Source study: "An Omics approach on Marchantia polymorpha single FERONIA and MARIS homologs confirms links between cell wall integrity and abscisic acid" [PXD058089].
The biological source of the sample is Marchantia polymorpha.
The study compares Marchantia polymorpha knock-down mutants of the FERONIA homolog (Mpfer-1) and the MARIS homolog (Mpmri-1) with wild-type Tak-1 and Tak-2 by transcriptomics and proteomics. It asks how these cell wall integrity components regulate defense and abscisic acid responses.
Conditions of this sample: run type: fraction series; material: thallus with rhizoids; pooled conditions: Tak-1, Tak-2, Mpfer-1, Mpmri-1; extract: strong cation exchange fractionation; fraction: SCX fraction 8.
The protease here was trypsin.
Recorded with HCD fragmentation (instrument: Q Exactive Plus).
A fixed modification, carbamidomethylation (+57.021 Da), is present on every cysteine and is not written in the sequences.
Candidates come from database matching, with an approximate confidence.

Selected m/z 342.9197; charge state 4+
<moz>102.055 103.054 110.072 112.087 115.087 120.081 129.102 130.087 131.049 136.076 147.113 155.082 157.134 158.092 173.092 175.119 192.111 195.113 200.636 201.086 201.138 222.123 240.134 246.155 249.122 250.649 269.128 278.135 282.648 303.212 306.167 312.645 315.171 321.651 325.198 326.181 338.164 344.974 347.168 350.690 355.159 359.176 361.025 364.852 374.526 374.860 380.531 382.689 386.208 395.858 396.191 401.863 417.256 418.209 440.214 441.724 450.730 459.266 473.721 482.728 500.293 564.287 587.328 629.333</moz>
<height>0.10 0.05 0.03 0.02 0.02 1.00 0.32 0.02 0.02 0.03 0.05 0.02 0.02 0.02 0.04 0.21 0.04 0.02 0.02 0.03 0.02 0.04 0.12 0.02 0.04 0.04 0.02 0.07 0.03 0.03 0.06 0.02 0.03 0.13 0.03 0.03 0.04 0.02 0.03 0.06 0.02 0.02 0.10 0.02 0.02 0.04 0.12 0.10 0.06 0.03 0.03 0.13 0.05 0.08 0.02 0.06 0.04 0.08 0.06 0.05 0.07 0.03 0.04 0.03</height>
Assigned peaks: 102.055 (Imm-E), 112.087 (Imm-R-17), 120.081 (Imm-F), 158.092 (y1-17), 173.092 (internal EA-28), 175.119 (y1), 201.086 (internal EA), 249.122 (a2), 250.649 (y4-64(2+)), 282.648 (y4(2+)), 303.212 (y2), 315.171 (y5-64(2+)), 338.164 (y5-18(2+)), 347.168 (y5(2+)), 350.690 (y6-64(2+)), 364.852 (y9(3+)), 382.689 (y6(2+)), 386.208 (y7-64(2+)), 417.256 (y3), 418.209 (y7(2+)), 450.730 (y8-64(2+)), 473.721 (y8-18(2+)), 482.728 (y8(2+)), 500.293 (y4-64), 564.287 (y4), 629.333 (y5-64)
Candidate sequences:
1. FEKEAAEM[Oxidation]NKR [99%]
Explained intensity: 55%
Bonds covered: 9 of 10
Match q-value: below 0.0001
Precursor neutral mass: 1367.650 Da